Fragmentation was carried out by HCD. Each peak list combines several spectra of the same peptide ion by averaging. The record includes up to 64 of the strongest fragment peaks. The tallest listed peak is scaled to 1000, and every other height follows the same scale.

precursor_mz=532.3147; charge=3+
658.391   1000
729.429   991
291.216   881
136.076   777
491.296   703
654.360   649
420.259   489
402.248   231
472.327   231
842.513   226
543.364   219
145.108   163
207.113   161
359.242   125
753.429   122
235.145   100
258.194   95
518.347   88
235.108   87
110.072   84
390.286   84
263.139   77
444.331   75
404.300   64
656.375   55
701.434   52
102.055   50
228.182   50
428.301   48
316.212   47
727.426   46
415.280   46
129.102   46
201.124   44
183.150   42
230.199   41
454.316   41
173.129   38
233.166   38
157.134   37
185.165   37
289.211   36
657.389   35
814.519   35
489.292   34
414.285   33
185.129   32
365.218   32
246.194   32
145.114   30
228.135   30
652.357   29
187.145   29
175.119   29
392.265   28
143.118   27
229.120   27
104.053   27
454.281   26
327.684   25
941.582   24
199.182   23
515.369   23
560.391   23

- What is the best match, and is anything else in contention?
    [iTRAQ4plex]-LTLADALVYAEK[iTRAQ4plex] | 0.99

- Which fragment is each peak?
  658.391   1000 b_5
729.429   991 b_6
291.216   881 y_1
136.076   777 immonium Y
491.296   703 y_3
654.360   649 y_4
420.259   489 y_2
402.248   231 y_2-18
472.327   231 b_3
842.513   226 b_7
543.364   219 b_4
145.108   163 tag ion
207.113   161 int. YA-28
359.242   125 b_2
753.429   122 y_5
235.145   100 int. VY-28
258.194   95 b_1
518.347   88 unknown
235.108   87 int. YA
110.072   84 unknown
390.286   84 unknown
263.139   77 int. VY
444.331   75 a_3
404.300   64 unknown
656.375   55 unknown
701.434   52 a_6
102.055   50 immonium E
228.182   50 unknown
428.301   48 unknown
316.212   47 unknown
727.426   46 unknown
415.280   46 unknown
129.102   46 unknown
201.124   44 unknown
183.150   42 unknown
230.199   41 a_1
454.316   41 b_3-18
173.129   38 unknown
233.166   38 unknown
157.134   37 int. LA-28
185.165   37 unknown
289.211   36 unknown
657.389   35 unknown
814.519   35 a_7
489.292   34 unknown
414.285   33 unknown
185.129   32 int. LA
365.218   32 unknown
246.194   32 unknown
145.114   30 unknown
228.135   30 unknown
652.357   29 unknown
187.145   29 unknown
175.119   29 unknown
392.265   28 unknown
143.118   27 unknown
229.120   27 unknown
104.053   27 unknown
454.281   26 unknown
327.684   25 y_4(2+)
941.582   24 b_8
199.182   23 unknown
515.369   23 a_4
560.391   23 unknown

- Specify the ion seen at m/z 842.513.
  At m/z 842.513: b_7, corresponding to the first 7 residues (LTLADAL), charge 1+.